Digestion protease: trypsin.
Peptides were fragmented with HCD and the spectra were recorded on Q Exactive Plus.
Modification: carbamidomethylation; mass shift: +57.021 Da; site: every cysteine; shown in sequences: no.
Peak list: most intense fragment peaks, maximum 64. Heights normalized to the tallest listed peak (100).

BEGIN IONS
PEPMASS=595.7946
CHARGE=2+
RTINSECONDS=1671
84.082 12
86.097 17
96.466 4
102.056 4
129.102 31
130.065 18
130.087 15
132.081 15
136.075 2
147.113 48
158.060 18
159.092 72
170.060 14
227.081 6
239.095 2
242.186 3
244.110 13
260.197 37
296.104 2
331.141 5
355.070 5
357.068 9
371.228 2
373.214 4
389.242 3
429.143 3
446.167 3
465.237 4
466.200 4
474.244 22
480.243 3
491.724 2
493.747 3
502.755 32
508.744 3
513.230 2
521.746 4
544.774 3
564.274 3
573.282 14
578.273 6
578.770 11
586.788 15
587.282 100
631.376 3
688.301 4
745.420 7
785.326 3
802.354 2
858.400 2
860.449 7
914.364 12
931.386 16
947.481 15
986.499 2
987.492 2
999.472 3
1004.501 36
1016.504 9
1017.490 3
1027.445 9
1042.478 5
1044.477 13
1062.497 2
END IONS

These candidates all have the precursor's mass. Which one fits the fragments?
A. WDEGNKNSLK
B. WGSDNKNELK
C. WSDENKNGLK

B fits best.

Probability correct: 99%
Fragment ions:
84.082,imm(K-NH3)
86.097,imm(L/I)
102.056,imm(E)
129.102,y1-H2O
130.087,y1-NH3
147.113,y1
159.092,imm(W)
242.186,y2-H2O
244.110,b2
260.197,y2
331.141,b3
371.228,y3-H2O
373.214,y6^2
389.242,y3
446.167,b4
465.237,y8-H2O^2
466.200,b8^2
474.244,y8^2
493.747,y9-H2O^2
502.755,y9^2
586.788,precursor-H2O^2
587.282,precursor-NH3^2
631.376,y5
688.301,b6
745.420,y6
785.326,b7-NH3
802.354,b7
860.449,y7
914.364,b8-NH3
931.386,b8
947.481,y8
986.499,y9-H2O
1004.501,y9
1027.445,b9-NH3
1044.477,b9